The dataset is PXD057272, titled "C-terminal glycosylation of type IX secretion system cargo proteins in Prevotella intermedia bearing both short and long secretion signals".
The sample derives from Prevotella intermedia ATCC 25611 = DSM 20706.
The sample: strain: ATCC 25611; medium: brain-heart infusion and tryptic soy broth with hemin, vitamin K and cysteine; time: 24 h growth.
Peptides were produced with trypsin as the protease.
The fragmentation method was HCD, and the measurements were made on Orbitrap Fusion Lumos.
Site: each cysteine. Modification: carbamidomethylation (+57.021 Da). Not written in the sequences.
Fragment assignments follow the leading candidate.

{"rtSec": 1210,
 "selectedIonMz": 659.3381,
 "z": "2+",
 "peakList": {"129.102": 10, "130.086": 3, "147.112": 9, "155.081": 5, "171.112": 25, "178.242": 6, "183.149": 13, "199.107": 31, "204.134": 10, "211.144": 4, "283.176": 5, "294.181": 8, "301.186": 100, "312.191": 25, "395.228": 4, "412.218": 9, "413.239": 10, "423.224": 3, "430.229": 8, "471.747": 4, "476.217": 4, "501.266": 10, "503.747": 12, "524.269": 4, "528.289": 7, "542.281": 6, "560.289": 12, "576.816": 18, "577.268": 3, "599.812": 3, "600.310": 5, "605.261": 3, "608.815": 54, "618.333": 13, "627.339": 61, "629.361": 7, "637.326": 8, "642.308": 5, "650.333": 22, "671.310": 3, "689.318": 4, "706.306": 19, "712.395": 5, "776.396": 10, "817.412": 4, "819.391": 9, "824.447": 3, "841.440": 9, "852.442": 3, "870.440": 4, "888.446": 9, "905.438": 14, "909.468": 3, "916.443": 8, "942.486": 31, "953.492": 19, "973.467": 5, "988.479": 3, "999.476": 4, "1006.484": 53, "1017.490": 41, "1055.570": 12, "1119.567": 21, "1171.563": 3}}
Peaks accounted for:
ion	m/z
y1	147.112
y2	204.134
y3	301.186
y4	430.229
y5	501.266
y6	629.361
y7	776.396
y8	905.438
y9	1006.484
y9++	503.747
y10	1119.567
y10++	560.289
y11++	608.815
b2	199.107
b3	312.191
b4	413.239
b5	542.281
b6	689.318
b7	817.412
b8	888.446
b9	1017.490
b11	1171.563
y1-H2O	129.102
y1-NH3	130.086
y3-H2O	283.176
y4-H2O	412.218
y7-CH4SO	712.395
y8-CH4SO	841.440
y9-CH4SO	942.486
y9-H2O	988.479
y9-CH4SO++	471.747
y10-CH4SO	1055.570
y10-CH4SO++	528.289
y11-CH4SO++	576.816
y11-H2O++	599.812
b3-H2O	294.181
b4-H2O	395.228
b5-H2O	524.269
b6-H2O	671.310
b8-CH4SO	824.447
b8-H2O	870.440
b9-CH4SO	953.492
b9-H2O	999.476
a2	171.112
precursor-CH4SO++	627.339
precursor-H2O++	650.333
PG internal	155.081
PI-CO internal	183.149
PI internal	211.144
EM[Oxidation]KA internal	476.217
Putative IDs:
1. TPITEM[Oxidation]KAEPGK: 99%
Formula: C56H96N14O20S; Monoisotopic mass: 1316.6646 Da; Precursor error: -2.2 ppm; Cleavages seen: 11 of 11; Neutral mass: 1316.662 Da